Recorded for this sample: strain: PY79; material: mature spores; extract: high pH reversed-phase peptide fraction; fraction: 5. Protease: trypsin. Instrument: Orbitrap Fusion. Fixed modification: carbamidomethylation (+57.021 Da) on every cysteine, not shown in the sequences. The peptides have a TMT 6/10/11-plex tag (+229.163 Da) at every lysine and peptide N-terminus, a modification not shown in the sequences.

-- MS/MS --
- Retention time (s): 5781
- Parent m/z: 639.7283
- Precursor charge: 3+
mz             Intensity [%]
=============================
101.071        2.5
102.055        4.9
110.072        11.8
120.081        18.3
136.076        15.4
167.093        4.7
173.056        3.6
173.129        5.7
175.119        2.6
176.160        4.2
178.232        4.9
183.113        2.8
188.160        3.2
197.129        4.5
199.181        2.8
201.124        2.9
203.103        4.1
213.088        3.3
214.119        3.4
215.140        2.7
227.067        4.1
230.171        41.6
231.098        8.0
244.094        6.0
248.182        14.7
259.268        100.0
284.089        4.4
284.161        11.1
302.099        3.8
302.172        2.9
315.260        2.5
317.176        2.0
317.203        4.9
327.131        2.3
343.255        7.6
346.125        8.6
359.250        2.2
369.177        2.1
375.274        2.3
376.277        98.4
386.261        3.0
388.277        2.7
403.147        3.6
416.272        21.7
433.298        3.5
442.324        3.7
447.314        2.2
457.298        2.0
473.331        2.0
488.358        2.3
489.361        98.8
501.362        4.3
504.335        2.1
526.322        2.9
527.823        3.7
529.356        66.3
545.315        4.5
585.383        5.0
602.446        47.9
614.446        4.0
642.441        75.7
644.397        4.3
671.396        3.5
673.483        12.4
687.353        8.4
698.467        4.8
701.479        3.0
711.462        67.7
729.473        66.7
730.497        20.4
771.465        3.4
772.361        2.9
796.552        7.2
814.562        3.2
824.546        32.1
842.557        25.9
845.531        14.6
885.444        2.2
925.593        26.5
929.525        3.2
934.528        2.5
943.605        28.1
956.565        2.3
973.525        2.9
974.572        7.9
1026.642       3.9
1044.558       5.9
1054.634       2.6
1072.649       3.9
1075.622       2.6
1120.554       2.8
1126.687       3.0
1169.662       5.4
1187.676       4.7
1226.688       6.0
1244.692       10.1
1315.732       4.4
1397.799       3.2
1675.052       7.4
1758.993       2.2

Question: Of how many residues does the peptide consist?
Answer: Residues: 14.

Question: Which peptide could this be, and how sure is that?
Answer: SVLISLTEDGALLK
Conf.: 99%

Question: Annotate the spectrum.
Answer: 376.277 -> y1, 489.361 -> y2, 602.446 -> y3, 673.483 -> y4, 845.531 -> y6, 974.572 -> y7, 1075.622 -> y8, 317.203 -> b1, 416.272 -> b2, 529.356 -> b3, 642.441 -> b4, 729.473 -> b5, 842.557 -> b6, 943.605 -> b7, 1072.649 -> b8, 1187.676 -> b9, 1244.692 -> b10, 1315.732 -> b11, 359.250 -> y1-NH3, 956.565 -> y7-H2O, 711.462 -> b5-H2O, 824.546 -> b6-H2O, 925.593 -> b7-H2O, 1054.634 -> b8-H2O, 1169.662 -> b9-H2O, 1226.688 -> b10-H2O, 388.277 -> a2, 501.362 -> a3, 614.446 -> a4, 701.479 -> a5, 814.562 -> a6, 173.056 -> int(DG), 173.129 -> int(IS-CO), 183.113 -> int(IS-H2O), 197.129 -> int(LT-H2O), 201.124 -> int(IS), 203.103 -> int(TE-CO), 213.088 -> int(TE-H2O), 215.140 -> int(LT), 231.098 -> int(TE), 244.094 -> int(DGA), 284.089 -> int(EDG-H2O), 284.161 -> int(SLT-H2O), 302.099 -> int(EDG), 302.172 -> int(SLT), 346.125 -> int(TED), 403.147 -> int(TEDG), 102.055 -> Imm-E, 230.171 -> intact tag